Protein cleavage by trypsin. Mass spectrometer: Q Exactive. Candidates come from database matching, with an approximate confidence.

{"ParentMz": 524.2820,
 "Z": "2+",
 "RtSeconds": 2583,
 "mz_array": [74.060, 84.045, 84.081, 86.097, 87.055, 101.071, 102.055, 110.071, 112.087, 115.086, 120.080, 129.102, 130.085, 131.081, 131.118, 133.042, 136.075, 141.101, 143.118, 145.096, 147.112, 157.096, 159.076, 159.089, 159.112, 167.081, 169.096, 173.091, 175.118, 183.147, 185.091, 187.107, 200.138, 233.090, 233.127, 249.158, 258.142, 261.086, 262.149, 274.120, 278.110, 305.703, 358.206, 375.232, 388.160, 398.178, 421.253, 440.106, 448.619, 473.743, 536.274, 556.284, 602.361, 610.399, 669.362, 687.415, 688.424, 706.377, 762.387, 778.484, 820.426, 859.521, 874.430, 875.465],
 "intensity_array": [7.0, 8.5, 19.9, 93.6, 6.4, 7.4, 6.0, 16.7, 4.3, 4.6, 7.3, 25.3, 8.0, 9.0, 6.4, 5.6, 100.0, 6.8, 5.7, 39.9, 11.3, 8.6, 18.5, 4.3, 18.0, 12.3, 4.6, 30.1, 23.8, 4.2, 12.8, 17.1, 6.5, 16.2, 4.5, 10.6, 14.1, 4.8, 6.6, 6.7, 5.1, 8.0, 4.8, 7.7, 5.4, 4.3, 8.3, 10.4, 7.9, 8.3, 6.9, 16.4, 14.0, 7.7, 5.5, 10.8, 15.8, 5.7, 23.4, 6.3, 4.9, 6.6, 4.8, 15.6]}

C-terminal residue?
Arginine (R)

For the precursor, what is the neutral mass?
First m/z − 1.00728, then × 2: 1046.549 Da.

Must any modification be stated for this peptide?
Yes, carbamidomethylation on C4.

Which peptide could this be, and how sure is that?
TALC[+57.0215]NIISR
Match probability: 0.99

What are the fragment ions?
a(1) (74.060); immonium L/I (86.097); immonium N (87.055); immonium R-NH3 (112.087); immonium C(cam) (133.042); a(2) (145.096); b(2) (173.091); y(1) (175.118); y(2) (262.149); y(3)-NH3 (358.206); y(3) (375.232); int(LC[+57.0215]N) (388.160); y(5) (602.361); y(6) (762.387); y(7) (875.465)

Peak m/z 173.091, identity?
m/z 173.091 is identified as b(2), representing the first 2 residues (TA), charge 1+.

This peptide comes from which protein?
Probable replication restart protein PriA (priA, A0A0K2G6Q3), residues 645 to 653.

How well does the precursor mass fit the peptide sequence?
Since the calculated m/z is 524.2844, the error works out to -4.6 ppm.